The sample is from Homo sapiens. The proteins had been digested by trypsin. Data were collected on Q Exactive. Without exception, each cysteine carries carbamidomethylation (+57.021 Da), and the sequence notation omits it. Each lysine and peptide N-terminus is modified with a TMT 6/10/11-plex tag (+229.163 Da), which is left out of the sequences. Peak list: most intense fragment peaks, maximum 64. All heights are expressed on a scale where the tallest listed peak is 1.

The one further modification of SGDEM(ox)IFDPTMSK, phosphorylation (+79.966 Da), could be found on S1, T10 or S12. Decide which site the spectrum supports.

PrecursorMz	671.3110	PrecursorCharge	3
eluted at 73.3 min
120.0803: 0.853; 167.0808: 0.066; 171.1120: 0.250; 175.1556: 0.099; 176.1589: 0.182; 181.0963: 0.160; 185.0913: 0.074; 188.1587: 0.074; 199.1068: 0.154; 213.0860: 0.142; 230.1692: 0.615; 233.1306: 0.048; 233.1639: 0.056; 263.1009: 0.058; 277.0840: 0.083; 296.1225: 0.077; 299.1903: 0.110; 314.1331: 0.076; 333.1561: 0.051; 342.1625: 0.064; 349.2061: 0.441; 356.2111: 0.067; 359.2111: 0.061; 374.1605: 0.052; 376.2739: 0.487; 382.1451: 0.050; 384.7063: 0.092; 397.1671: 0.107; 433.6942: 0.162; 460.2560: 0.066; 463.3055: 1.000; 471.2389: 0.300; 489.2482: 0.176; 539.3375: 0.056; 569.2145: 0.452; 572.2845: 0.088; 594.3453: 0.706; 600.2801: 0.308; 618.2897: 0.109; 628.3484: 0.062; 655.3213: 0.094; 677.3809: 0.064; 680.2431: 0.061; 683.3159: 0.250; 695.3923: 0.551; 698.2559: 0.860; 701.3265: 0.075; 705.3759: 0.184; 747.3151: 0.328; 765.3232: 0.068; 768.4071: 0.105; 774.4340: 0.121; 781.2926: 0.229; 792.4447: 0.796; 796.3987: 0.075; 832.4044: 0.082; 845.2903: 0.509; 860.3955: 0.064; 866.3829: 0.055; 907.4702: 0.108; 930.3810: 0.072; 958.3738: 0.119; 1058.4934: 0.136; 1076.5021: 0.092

S1 carries the modification: S(ph)GDEM(ox)IFDPTMSK. ion(s): y4 at 695.3923, b4 at 698.2559 and y5 at 792.4447 | fits: S1 | does not fit: T10. Placement on S1 fits y2 at 463.3055, b4 at 698.2559 and y5 at 792.4447; placement on S12 does not.

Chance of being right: 0.99
Annotated peaks:
  376.2739 y1
  463.3055 y2
  594.3453 y3
  695.3923 y4
  792.4447 y5
  907.4702 y6
  397.1671 b1
  569.2145 b3
  698.2559 b4
  845.2903 b5
  958.3738 b6
  677.3809 y4-H2O
  774.4340 y5-H2O
  356.2111 b2-H3PO4
  471.2389 b3-H3PO4
  600.2801 b4-H3PO4
  680.2431 b4-H2O
  747.3151 b5-H3PO4
  781.2926 b5-CH4SO
  860.3955 b6-H3PO4
  930.3810 a6
  171.1120 int. PT-CO
  181.0963 int. PT-H2O
  185.0913 int. DP-CO
  199.1068 int. PT
  213.0860 int. DP
  263.1009 int. FD
  277.0840 int. EM(ox)
  296.1225 int. DPT-H2O
  314.1331 int. DPT
  120.0803 immonium F
  230.1692 whole tag